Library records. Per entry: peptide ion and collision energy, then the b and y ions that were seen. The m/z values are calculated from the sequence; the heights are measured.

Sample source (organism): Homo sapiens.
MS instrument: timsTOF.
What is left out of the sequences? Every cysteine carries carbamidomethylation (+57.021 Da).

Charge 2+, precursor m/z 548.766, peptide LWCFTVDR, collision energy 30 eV
moz 300.171 | h 58.74 | assignment b2
moz 490.262 | h 36.25 | assignment y4
moz 637.330 | h 27.49 | assignment y5
moz 797.361 | h 100.00 | assignment y6
moz 983.440 | h 35.01 | assignment y7

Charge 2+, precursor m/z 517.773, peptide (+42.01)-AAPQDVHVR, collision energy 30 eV
moz 274.187 | h 31.62 | assignment y2
moz 411.246 | h 21.56 | assignment y3
moz 510.315 | h 20.12 | assignment y4
moz 525.230 | h 12.07 | assignment b5
moz 624.299 | h 14.37 | assignment b6
moz 625.342 | h 19.82 | assignment y5
moz 753.400 | h 100.00 | assignment y6
moz 761.358 | h 10.06 | assignment b7
moz 850.453 | h 72.41 | assignment y7
moz 921.490 | h 19.25 | assignment y8

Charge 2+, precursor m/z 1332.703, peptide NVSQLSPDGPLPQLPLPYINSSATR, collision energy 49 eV
moz 434.236 | h 61.72 | assignment y4
moz 521.268 | h 60.01 | assignment y5
moz 542.293 | h 88.67 | assignment b5
moz 629.325 | h 65.23 | assignment b6
moz 635.311 | h 56.54 | assignment y6
moz 841.405 | h 93.07 | assignment b8
moz 1008.511 | h 50.44 | assignment y9
moz 1108.563 | h 100.00 | assignment b11
moz 1218.648 | h 25.22 | assignment y11
moz 1333.675 | h 37.40 | assignment b13
moz 1446.759 | h 23.47 | assignment b14

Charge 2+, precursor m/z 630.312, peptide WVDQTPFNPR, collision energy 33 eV
moz 286.155 | h 93.60 | assignment b2
moz 386.215 | h 97.85 | assignment y3
moz 529.241 | h 100.00 | assignment b4
moz 533.283 | h 58.50 | assignment y4
moz 630.336 | h 69.14 | assignment y5
moz 731.383 | h 50.00 | assignment y6
moz 859.442 | h 51.07 | assignment y7
moz 974.469 | h 48.93 | assignment y8
moz 1073.537 | h 39.36 | assignment y9

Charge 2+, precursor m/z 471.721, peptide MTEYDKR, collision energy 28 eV
moz 303.214 | h 38.89 | assignment y2
moz 418.241 | h 73.63 | assignment y3
moz 581.304 | h 79.15 | assignment y4
moz 640.228 | h 41.67 | assignment b5
moz 710.347 | h 86.13 | assignment y5
moz 768.323 | h 72.90 | assignment b6
moz 811.394 | h 100.00 | assignment y6

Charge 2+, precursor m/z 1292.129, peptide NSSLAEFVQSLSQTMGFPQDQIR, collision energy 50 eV
moz 288.203 | h 61.91 | assignment y2
moz 416.262 | h 72.36 | assignment y3
moz 531.289 | h 37.13 | assignment y4
moz 602.278 | h 81.88 | assignment b6
moz 749.346 | h 53.32 | assignment b7
moz 756.400 | h 77.15 | assignment y6
moz 848.415 | h 73.34 | assignment b8
moz 903.468 | h 100.00 | assignment y7
moz 960.490 | h 53.32 | assignment y8
moz 976.473 | h 38.09 | assignment b9
moz 1091.530 | h 31.42 | assignment y9
moz 1176.589 | h 45.70 | assignment b11
moz 1192.578 | h 33.33 | assignment y10
moz 1320.636 | h 34.28 | assignment y11
moz 1407.669 | h 44.75 | assignment y12
moz 1492.728 | h 65.72 | assignment b14
moz 1607.785 | h 39.99 | assignment y14

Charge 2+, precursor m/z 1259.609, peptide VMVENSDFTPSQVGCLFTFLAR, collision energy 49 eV
moz 506.309 | h 82.86 | assignment y4
moz 573.270 | h 77.15 | assignment b5
moz 607.356 | h 74.27 | assignment y5
moz 754.425 | h 68.55 | assignment y6
moz 775.329 | h 55.71 | assignment b7
moz 922.398 | h 74.27 | assignment b8
moz 1023.445 | h 44.29 | assignment b9
moz 1084.561 | h 47.14 | assignment y9
moz 1183.629 | h 100.00 | assignment y10
moz 1495.773 | h 98.58 | assignment y13